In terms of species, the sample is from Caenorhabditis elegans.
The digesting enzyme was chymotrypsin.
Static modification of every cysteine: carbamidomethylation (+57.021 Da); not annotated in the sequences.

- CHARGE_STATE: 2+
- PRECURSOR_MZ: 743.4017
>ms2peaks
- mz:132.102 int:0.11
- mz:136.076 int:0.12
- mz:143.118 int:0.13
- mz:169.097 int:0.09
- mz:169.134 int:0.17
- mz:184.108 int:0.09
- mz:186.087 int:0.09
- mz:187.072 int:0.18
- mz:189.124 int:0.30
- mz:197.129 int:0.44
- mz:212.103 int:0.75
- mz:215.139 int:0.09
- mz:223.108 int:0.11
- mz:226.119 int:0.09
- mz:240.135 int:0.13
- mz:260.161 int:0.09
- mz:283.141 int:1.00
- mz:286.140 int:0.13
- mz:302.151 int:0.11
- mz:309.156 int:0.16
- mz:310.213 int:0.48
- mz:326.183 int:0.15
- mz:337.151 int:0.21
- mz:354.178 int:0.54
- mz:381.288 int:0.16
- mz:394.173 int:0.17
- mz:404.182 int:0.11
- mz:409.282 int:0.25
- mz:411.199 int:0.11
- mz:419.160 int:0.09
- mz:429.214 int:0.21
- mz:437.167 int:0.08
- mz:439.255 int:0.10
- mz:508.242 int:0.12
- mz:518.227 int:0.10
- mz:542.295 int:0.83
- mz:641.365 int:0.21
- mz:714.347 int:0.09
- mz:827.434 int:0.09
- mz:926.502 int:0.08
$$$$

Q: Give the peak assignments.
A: 132.102 y1 +L; 189.124 y2 +G; 260.161 y3 +A; 542.295 y6 +PNA; 641.365 y7 +V; 187.072 b2 +EG; 286.140 b3 +V; 518.227 b5-H2O; 714.347 b7-H2O; 827.434 b8-H2O; 926.502 b9-H2O; 283.141 int(PNA); 310.213 int(PVL); 354.178 int(PNAA); 409.282 int(PVLV); 411.199 int(PNAAG); 136.076 immonium Y

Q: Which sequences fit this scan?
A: EGVSYPVLVPNAAGL
P(correct): 0.99

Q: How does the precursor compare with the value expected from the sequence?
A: That is an error of +0.9 ppm, since the calculated m/z is 743.4010.

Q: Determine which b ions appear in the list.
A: b2 and b3.

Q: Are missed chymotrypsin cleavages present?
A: 1, namely after L8.